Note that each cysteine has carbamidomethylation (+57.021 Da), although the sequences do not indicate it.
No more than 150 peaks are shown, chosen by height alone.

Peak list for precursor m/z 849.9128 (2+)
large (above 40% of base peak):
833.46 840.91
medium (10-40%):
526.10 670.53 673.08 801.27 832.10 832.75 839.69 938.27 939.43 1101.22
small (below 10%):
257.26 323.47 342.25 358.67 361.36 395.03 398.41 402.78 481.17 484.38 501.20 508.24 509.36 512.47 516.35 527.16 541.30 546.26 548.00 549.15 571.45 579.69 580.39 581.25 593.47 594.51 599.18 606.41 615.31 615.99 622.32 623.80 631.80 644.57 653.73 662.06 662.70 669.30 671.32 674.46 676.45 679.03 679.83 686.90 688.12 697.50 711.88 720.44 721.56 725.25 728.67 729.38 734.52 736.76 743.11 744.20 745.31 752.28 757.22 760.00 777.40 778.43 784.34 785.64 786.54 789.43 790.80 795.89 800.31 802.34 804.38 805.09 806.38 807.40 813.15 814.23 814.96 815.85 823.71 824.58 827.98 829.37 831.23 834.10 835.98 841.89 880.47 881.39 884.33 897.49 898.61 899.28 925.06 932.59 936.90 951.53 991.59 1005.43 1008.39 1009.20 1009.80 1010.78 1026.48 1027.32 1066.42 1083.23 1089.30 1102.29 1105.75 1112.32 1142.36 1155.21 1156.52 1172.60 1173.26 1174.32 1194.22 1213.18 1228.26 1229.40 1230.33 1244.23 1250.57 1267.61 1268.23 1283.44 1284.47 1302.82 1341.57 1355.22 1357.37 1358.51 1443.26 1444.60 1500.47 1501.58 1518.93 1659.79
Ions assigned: 526.10 y4 | 673.08 y5 +F | 801.27 y6 +Q | 938.27 y7 +H | 1101.22 y8 +Y | 1229.40 y9 +Q | 615.31 y9++ | 728.67 y11++ +VQ | 785.64 y12++ +L | 1026.48 b8 | 744.20 b6-NH3 | 1008.39 b8-H2O | 1156.52 b9-NH3 | 1284.47 b10-NH3 | 1501.58 b12-NH3 | 840.91 precursor-H2O++ | 527.16 y4 isotope | 745.31 b6-NH3 isotope | 802.34 y6 isotope | 939.43 y7 isotope | 1009.20 b8-H2O isotope | 1027.32 b8 isotope | 1102.29 y8 isotope
Proposed sequence: ELVQQYHQFQCGR[+6.0201]
Probability: 0.99
Next best: n/a
Modifications: a heavy SILAC label on R13 | Molecular formula: C67[13C]6H109N23O22S | Precursor mass error: +4.2 ppm | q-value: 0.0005 | Protein match: BRISC and BRCA1-A complex member 2 (Babam2, Q8K3W0) | Measured neutral mass: 1697.811 Da

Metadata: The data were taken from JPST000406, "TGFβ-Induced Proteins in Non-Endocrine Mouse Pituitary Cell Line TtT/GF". Species of origin: Mus musculus. Sample details: strain: TtT/GF; material: cultured cells; silac mix: vehicle (light) and SB431542 TGFβ receptor I inhibitor (heavy); fraction: fraction 15. The digest was prepared with trypsin. Analysis was carried out on LTQ Orbitrap. Low-resolution MS/MS; allow 0.5 m/z on fragment masses.